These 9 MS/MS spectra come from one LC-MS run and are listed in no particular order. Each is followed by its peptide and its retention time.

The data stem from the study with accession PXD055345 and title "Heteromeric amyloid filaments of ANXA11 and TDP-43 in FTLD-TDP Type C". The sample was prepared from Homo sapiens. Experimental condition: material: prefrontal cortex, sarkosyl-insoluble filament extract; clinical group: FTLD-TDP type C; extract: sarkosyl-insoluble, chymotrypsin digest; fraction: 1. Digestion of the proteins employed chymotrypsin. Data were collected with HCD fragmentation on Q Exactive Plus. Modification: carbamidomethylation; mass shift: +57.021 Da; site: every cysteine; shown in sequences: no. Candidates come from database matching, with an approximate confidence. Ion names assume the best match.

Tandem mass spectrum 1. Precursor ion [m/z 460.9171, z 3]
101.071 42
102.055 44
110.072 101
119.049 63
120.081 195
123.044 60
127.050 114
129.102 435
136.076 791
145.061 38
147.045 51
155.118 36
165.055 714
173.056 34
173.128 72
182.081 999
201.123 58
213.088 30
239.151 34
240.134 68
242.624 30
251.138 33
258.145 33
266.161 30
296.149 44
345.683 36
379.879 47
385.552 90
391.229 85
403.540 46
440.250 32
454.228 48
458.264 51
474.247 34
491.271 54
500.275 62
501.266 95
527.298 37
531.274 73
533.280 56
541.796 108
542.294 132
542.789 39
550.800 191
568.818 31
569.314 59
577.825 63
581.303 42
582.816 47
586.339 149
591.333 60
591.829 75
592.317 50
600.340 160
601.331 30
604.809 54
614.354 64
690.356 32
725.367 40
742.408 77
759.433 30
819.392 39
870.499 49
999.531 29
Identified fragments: imm Q = 101.071 | imm E = 102.055 | b2++ = 129.102 | imm Y = 136.076 | int(TV-CO) = 173.128 | y1 = 182.081 | int(TV) = 201.123 | int(KE-H2O) = 240.134 | b4-NH3++ = 242.624 | b4++ = 251.138 | int(KE) = 258.145 | int(KETV) = 458.264 | b8-H2O++ = 491.271 | b8++ = 500.275 | b4 = 501.266 | b9-H2O++ = 541.796 | b9-NH3++ = 542.294 | b9++ = 550.800 | b10-H2O++ = 591.333 | b10-NH3++ = 591.829 | b10++ = 600.340 | b5 = 614.354 | b6 = 742.408 | b7 = 870.499 | b8 = 999.531
Leading candidate: KKEDIQKETVY
Assignment confidence: 0.99
Recorded at 20.5 min

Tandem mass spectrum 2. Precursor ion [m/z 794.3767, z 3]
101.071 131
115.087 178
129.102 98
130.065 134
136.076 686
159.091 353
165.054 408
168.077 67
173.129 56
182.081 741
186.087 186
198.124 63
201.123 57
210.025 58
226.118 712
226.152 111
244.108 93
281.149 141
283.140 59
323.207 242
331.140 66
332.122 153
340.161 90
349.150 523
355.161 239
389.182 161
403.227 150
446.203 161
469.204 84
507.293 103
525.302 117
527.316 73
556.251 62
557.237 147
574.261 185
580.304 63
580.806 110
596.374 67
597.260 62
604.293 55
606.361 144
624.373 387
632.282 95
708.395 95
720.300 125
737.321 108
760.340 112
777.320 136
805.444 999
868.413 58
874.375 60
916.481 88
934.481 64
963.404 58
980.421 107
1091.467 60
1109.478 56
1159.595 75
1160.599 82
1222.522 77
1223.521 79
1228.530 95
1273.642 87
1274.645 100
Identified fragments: a1 = 101.071 | imm Y = 136.076 | imm W = 159.091 | b2-H2O = 168.077 | int(TV-CO) = 173.129 | y1 = 182.081 | b2 = 186.087 | int(PQ-CO) = 198.124 | int(TV) = 201.123 | int(PQ) = 226.118 | int(GW) = 244.108 | y2 = 281.149 | int(GPQ) = 283.140 | int(PPK) = 323.207 | b3-H2O = 331.140 | b3-NH3 = 332.122 | int(QGGP) = 340.161 | b3 = 349.150 | int(PQE) = 355.161 | int(YPQ) = 389.182 | y7++ = 403.227 | b4 = 446.203 | int(PPKTT) = 525.302 | int(PKTTV) = 527.316 | b5-H2O = 556.251 | b5-NH3 = 557.237 | b5 = 574.261 | y10++ = 580.304 | int(PPKTTV) = 624.373 | int(PQYGW) = 632.282 | y6 = 708.395 | b6-NH3 = 720.300 | b6 = 737.321 | int(PQYGWQ) = 760.340 | b7-NH3 = 777.320 | y7 = 805.444 | y8-H2O = 916.481 | y8 = 934.481 | b8-NH3 = 963.404 | b8 = 980.421 | b9-NH3 = 1091.467 | y10 = 1159.595 | y10 isotope = 1160.599 | b11 = 1222.522 | b11 isotope = 1223.521 | y12 = 1273.642 | y12 isotope = 1274.645
Leading candidate: QGYPQYGWQGGPQEPPKTTVY
Assignment confidence: 0.99
Recorded at 78.7 min

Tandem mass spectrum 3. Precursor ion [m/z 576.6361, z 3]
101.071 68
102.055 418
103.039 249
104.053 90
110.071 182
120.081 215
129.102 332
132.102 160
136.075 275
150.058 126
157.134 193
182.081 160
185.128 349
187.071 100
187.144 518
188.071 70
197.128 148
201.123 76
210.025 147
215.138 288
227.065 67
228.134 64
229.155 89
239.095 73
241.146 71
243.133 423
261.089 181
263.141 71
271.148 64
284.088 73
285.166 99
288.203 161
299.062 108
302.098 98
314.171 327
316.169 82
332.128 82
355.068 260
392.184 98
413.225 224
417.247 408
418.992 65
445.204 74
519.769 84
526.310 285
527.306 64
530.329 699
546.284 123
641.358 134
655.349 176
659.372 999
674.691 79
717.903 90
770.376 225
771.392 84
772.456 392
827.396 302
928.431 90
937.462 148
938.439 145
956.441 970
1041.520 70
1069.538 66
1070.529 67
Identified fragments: imm Q = 101.071 | imm E = 102.055 | y1 = 132.102 | int(GE) = 187.071 | int(IE-CO) = 215.138 | int(IE) = 243.133 | int(EDG-H2O) = 284.088 | b2 = 285.166 | y2 = 288.203 | int(EDG) = 302.098 | b3 = 413.225 | y3 = 417.247 | b4 = 526.310 | y4 = 530.329 | y5-H2O = 641.358 | b5 = 655.349 | y5 = 659.372 | b6 = 770.376 | y6 = 772.456 | b7 = 827.396 | b8-H2O = 938.439 | b8 = 956.441
Leading candidate: RQQIEDGEIEIERL
Assignment confidence: 0.99
Recorded at 75.5 min

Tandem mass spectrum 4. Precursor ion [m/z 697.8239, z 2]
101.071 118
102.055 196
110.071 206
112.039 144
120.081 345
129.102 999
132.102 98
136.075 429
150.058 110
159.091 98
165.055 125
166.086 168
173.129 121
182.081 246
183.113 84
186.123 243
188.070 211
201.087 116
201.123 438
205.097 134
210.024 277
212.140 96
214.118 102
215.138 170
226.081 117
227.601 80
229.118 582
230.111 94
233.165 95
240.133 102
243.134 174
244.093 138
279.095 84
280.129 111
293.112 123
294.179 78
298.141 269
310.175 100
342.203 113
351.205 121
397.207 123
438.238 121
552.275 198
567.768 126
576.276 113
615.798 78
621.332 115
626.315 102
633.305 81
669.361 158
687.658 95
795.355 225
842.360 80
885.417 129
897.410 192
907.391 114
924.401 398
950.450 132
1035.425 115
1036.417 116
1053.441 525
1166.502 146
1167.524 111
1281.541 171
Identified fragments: imm E = 102.055 | imm F = 120.081 | y1 = 166.086 | a2 = 201.123 | b2 = 229.118 | y2 = 294.179 | b3 = 342.203 | y3 = 351.205 | y4 = 438.238 | y5 = 552.275 | y7 = 795.355 | y8-NH3 = 907.391 | y8 = 924.401 | y9-H2O = 1035.425 | y9-NH3 = 1036.417 | y9 = 1053.441 | y11 = 1281.541
Leading candidate: LDIEENENSGKF
Assignment confidence: 0.99
Recorded at 56.5 min

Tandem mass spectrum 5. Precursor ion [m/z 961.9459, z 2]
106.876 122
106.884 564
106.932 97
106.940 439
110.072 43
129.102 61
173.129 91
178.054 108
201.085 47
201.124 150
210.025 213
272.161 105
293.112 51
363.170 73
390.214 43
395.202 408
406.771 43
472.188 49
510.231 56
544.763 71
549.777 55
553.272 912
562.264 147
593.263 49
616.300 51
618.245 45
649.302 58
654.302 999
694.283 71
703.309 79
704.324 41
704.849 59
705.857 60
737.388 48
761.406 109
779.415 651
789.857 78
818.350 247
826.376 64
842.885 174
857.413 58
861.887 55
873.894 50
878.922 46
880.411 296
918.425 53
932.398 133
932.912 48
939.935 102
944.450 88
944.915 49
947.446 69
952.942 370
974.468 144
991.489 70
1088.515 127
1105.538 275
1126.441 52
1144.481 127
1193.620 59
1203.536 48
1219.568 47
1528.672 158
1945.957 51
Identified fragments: a2 = 173.129 | b2 = 201.124 | b3 = 272.161 | y3 = 395.202 | y4 = 510.231 | y9-NH3++ = 544.763 | y9++ = 553.272 | b6 = 616.300 | y5-NH3 = 649.302 | y11++ = 654.302 | y12-NH3++ = 703.309 | y6-H2O = 761.406 | y6 = 779.415 | b8 = 818.350 | y14++ = 826.376 | b15++ = 842.885 | y15++ = 861.887 | y16++ = 918.425 | b9 = 932.398 | precursor-H2O++ = 952.942 | y8-NH3 = 974.468 | y8 = 991.489 | y9-NH3 = 1088.515 | y9 = 1105.538 | b11 = 1144.481 | y10-NH3 = 1203.536 | b14 = 1528.672
Leading candidate: SLATQDSDNPDLRDRGY
Assignment confidence: 0.99
Recorded at 42.6 min

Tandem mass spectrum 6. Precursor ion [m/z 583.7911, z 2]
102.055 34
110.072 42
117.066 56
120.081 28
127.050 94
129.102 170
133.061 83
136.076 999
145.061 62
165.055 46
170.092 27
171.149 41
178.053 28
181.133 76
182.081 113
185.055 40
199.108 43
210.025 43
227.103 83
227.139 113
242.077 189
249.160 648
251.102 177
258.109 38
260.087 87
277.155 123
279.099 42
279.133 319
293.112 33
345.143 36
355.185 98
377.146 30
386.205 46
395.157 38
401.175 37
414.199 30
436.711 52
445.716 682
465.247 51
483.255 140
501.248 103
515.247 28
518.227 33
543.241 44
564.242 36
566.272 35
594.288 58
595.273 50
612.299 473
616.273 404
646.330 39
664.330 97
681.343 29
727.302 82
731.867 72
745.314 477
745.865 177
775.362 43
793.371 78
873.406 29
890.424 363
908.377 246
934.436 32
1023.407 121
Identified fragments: imm E = 102.055 | imm Y = 136.076 | y1 = 182.081 | int(PE-CO) = 199.108 | int(PE) = 227.103 | a2 = 249.160 | int(QE) = 258.109 | b2 = 277.155 | y2 = 279.133 | int(EKQ) = 386.205 | y7-H2O++ = 436.711 | y7++ = 445.716 | int(PEKQ) = 483.255 | int(EKQE) = 515.247 | y4-H2O = 518.227 | int(PEKQE) = 612.299 | y5 = 664.330 | y6-H2O = 775.362 | y6 = 793.371 | y7-NH3 = 873.406 | y7 = 890.424
Leading candidate: IYPEKQEPY
Assignment confidence: 0.99
Likely also present: GSDYEDRYY (2+), giving b2 = 145.061 | b3 = 260.087 | y2 = 345.143 | y3 = 501.248 | y4 = 616.273 | y5 = 745.314 | y6 = 908.377 | y7 = 1023.407
Recorded at 34.9 min

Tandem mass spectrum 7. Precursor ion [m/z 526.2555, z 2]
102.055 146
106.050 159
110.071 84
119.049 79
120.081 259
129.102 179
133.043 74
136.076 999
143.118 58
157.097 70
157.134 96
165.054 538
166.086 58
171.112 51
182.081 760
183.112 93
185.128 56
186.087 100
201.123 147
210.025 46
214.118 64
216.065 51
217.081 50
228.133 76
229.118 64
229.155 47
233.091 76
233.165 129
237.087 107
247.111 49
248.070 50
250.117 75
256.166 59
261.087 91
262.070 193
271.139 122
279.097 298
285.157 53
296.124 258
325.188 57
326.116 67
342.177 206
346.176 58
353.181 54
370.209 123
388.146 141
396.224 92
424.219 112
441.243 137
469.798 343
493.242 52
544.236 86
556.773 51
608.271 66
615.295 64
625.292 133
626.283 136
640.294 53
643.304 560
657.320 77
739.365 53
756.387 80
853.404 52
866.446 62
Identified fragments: a2 = 129.102 | imm Y = 136.076 | b2 = 157.097 | y1 = 182.081 | int(NA) = 186.087 | int(DI-CO) = 201.123 | int(VN) = 214.118 | int(IN) = 228.133 | int(DI) = 229.118 | b3 = 256.166 | int(GVN) = 271.139 | y2-NH3 = 279.097 | int(VNA) = 285.157 | y2 = 296.124 | int(GVNA) = 342.177 | b4-NH3 = 353.181 | b4 = 370.209 | int(NASD) = 388.146 | b5-NH3 = 424.219 | b5 = 441.243 | b7-H2O = 625.292 | b7-NH3 = 626.283 | b7 = 643.304 | b8-NH3 = 739.365 | b8 = 756.387 | b9-NH3 = 853.404
Leading candidate: VGVNASDINY
Assignment confidence: 0.99
Recorded at 62.6 min

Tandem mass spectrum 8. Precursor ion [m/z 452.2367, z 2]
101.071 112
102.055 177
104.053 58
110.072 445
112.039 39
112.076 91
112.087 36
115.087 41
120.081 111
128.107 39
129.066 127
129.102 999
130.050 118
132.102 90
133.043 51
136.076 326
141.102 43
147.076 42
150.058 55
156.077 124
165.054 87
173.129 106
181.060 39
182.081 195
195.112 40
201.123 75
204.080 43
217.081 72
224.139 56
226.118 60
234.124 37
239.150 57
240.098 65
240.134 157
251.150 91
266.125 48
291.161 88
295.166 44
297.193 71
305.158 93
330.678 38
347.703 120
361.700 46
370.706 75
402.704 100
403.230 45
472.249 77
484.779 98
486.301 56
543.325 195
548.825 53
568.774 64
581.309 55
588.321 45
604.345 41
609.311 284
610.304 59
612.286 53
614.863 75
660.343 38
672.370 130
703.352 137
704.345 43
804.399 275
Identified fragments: imm H = 110.072 | imm R-NH3 = 112.087 | imm Y = 136.076 | a2 = 173.129 | y1 = 182.081 | b2 = 201.123 | y2 = 295.166 | b5++ = 305.158 | b6++ = 361.700 | y6++ = 402.704 | b4 = 472.249 | y4 = 588.321 | b5 = 609.311 | y5 = 703.352 | y6 = 804.399
Leading candidate: VTDRHLY
Assignment confidence: 0.99
Recorded at 19.6 min

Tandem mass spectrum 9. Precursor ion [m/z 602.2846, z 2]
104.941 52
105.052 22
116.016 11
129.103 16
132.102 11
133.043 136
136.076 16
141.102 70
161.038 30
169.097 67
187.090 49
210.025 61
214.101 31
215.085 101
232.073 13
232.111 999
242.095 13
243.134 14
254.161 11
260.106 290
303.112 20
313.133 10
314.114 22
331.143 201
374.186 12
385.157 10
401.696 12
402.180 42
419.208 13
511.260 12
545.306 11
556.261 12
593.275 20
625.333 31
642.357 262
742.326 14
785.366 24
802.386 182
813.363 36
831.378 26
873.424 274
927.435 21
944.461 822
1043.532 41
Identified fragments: y1 = 132.102 | a1 = 133.043 | int(AC) = 232.073 | a2 = 232.111 | b2-H2O = 242.095 | y2-H2O = 243.134 | int(PR) = 254.161 | b2 = 260.106 | int(AAC) = 303.112 | b3-H2O = 313.133 | b3 = 331.143 | a4 = 374.186 | y6++ = 401.696 | b4 = 402.180 | int(PRQE) = 511.260 | y4 = 545.306 | precursor-H2O++ = 593.275 | y5-NH3 = 625.333 | y5 = 642.357 | y6-NH3 = 785.366 | y6 = 802.386 | y7 = 873.424 | y8-NH3 = 927.435 | y8 = 944.461 | y9 = 1043.532
Leading candidate: CVAACPRQEL
Assignment confidence: 0.99
Recorded at 35.1 min